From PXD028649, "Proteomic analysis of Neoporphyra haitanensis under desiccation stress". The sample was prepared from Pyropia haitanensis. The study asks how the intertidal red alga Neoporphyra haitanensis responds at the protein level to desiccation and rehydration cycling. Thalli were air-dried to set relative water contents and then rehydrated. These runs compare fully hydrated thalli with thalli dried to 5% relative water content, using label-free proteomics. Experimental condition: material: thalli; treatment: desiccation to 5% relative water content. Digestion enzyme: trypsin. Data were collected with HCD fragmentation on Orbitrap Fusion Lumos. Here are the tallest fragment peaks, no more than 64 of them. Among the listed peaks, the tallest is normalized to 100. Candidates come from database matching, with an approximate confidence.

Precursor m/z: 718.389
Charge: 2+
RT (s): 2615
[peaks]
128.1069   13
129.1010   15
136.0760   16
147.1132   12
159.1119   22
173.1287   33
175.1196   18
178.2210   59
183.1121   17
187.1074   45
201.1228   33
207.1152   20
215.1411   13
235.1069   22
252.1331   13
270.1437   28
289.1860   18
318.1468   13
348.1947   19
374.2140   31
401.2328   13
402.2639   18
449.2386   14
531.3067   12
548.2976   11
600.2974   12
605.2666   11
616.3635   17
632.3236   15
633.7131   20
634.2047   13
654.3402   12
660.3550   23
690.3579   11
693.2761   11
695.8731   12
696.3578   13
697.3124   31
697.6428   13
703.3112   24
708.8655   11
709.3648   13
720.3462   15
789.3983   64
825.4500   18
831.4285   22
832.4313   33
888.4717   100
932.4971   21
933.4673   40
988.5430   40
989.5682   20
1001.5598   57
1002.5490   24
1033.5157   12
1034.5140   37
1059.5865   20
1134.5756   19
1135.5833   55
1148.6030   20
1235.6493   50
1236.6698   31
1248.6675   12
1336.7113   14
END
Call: VTSFLVEEEIAAK
Certainty: 99%
Other contenders: n/a
Theoretical neutral mass: 1434.7606 Da; Matched intensity: 38%; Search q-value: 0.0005; Protein: Uncharacterized protein (I4F81_006661, A0ACC3C2X3); Location: 159-171; Order taken from the database: none
Peak annotations: y1-H2O = 129.1010; y1 = 147.1132; a2 = 173.1287; b2-H2O = 183.1121; b2 = 201.1228; b3-H2O = 270.1437; y3 = 289.1860; y4 = 402.2639; internal TSFL = 449.2386; y5 = 531.3067; b5 = 548.2976; y6 = 660.3550; y7 = 789.3983; y8 = 888.4717; y9 = 1001.5598; b9 = 1034.5140; y10 = 1148.6030; y11 = 1235.6493; y12 = 1336.7113